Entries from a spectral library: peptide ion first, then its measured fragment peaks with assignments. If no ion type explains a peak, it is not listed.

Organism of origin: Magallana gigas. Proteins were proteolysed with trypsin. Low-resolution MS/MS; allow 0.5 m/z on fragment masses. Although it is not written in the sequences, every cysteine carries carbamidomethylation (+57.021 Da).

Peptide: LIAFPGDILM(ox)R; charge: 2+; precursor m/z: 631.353
199.19 6 a2
227.21 8 b2
298.29 12 b3
332.33 5 y5²⁺
409.41 18 y7²⁺
417.35 20 a4
435.38 2 y3
445.33 17 b4
446.30 4 b4 M+1
482.92 13 y8²⁺
518.37 8 y9²⁺
542.38 3 b5
548.26 2 y4
599.47 2 b6
663.40 3 y5
720.40 4 y6
817.43 100 y7
818.44 32 y7 M+1
964.48 10 y8
965.47 5 y8 M+1
1035.46 23 y9
1036.51 9 y9 M+1
ID confidence: secure